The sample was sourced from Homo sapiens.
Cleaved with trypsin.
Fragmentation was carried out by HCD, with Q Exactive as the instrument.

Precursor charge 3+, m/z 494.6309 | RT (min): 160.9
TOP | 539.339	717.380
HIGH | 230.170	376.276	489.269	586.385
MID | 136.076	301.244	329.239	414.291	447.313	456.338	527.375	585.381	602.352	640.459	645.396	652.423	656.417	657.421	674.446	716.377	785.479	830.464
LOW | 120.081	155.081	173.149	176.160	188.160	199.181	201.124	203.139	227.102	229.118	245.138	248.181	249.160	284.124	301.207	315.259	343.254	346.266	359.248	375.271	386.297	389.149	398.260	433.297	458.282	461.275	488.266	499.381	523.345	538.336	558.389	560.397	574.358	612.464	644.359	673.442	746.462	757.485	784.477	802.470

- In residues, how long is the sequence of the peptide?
  8 residues.

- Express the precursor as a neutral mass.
  1480.871 Da. Working: subtract the proton mass 1.00728 from the m/z, then multiply by 3.

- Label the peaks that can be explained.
  376.276 is y1 | 539.339 is y2 | 652.423 is y3 | 329.239 is b1 | 489.269 is b2 | 602.352 is b3 | 717.380 is b4 | 830.464 is b5 | 359.248 is y1-NH3 | 301.244 is a1 | 461.275 is a2 | 574.358 is a3 | 802.470 is a5 | 201.124 is int(LD-CO) | 229.118 is int(LD) | 389.149 is int(C(cam)LD) | 136.076 is Y immonium | 230.170 is tag ion

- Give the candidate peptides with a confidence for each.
  (tmt)-VC(cam)LDIIYK(tmt)
Confidence in the match: confident

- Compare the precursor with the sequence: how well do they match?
  Using the theoretical m/z of 494.6316, one obtains an error of -1.4 ppm.